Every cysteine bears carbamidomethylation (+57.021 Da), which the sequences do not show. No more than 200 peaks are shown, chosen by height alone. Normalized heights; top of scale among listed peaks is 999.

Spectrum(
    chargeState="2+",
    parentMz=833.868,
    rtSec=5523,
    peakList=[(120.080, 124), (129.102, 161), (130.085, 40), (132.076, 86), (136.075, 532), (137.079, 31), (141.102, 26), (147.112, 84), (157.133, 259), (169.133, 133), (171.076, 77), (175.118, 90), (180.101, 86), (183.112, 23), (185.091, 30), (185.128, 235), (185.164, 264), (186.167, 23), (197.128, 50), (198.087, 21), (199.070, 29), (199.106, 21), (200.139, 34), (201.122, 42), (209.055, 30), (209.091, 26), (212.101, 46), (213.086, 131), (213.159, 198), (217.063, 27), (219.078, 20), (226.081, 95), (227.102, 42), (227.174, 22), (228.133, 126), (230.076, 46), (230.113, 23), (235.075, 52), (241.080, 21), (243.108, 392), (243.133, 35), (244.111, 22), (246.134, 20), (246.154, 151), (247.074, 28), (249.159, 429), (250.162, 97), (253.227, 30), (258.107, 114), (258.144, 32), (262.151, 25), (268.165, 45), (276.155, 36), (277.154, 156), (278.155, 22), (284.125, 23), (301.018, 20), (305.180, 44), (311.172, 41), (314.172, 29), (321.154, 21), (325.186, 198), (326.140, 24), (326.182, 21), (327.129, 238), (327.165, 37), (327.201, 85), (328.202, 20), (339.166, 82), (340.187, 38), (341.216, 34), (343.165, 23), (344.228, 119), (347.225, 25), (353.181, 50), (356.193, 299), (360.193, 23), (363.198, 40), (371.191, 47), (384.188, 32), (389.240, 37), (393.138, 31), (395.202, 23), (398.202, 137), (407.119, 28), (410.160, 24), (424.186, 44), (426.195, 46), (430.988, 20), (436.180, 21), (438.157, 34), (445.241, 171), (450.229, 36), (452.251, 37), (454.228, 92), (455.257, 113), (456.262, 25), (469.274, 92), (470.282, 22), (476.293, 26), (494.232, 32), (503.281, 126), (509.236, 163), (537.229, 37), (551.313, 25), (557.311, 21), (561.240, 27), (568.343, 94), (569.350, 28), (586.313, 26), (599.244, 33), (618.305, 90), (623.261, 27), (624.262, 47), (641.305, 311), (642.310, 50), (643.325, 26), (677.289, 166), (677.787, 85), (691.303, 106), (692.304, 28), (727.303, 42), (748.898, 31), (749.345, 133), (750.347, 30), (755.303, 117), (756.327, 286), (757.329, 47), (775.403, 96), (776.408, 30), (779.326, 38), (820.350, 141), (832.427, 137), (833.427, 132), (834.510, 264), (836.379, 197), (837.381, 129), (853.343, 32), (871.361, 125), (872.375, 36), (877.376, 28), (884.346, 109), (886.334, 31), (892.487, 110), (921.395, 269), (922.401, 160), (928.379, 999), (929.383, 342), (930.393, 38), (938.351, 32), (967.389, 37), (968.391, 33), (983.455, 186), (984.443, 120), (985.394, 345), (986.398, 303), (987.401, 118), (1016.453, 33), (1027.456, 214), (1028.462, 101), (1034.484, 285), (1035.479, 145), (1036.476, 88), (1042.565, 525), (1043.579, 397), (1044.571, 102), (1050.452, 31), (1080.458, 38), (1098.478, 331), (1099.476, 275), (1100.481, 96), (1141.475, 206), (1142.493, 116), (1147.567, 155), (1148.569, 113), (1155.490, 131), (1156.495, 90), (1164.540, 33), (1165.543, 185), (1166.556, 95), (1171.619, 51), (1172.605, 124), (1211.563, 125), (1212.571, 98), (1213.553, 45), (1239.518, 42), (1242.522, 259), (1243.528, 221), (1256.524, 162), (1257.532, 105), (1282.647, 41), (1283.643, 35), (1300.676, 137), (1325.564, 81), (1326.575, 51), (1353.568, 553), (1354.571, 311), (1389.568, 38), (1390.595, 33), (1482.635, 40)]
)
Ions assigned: 175.118 (y1 +R), 262.151 (y2 +S), 363.198 (y3 +T), 494.232 (y4 +M), 641.305 (y5 +F), 756.327 (y6 +D), 871.361 (y7 +D), 436.180 (y7++), 928.379 (y8 +G), 1027.456 (y9 +V), 1256.524 (y11 +DN), 1353.568 (y12 +P), 677.289 (y12++), 185.128 (b2 +AL), 314.172 (b3 +E), 853.343 (y7-H2O), 623.261 (b6-NH3), 1155.490 (b11-H2O), 157.133 (a2), 327.129 (int(PDN)), 340.187 (int(LEP)), 426.195 (int(PDNV)), 120.080 (imm F), 642.310 (y5 M+1), 677.787 (y12++ M+1), 757.329 (y6 M+1), 929.383 (y8 M+1), 930.393 (y8 M+2), 1028.462 (y9 M+1), 1156.495 (b11-H2O M+1), 1257.532 (y11 M+1), 1354.571 (y12 M+1)
ID: ALEPDNVGDDFMTSR
Certainty: fairly high, 90%
Modified residues: none; Molecular formula: C69H107N19O27S; Calculated mass: 1665.7305 Da; Intensity explained: 26%; Bond coverage: 12 of 14; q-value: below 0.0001
Likely also present: VINQLLTEMDGM[+15.9949]SAK, charge 2, m/z 833.41; its peaks: 147.112 (y1), 213.159 (b2), 305.180 (y3), 327.201 (b3), 455.257 (b4), 509.236 (y5), 568.343 (b5), 624.262 (y6), 755.303 (y7), 884.346 (y8), 985.394 (y9), 1098.478 (y10), 1211.563 (y11)

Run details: Origin (species): Mytilus edulis. Recorded for this sample: material: digestive gland mitochondria; extract: phosphoprotein enrichment; treatment: hypoxia-reoxygenation (10 min anoxia, 15 min reoxygenation). The protease used was trypsin. Which instrument? Q Exactive.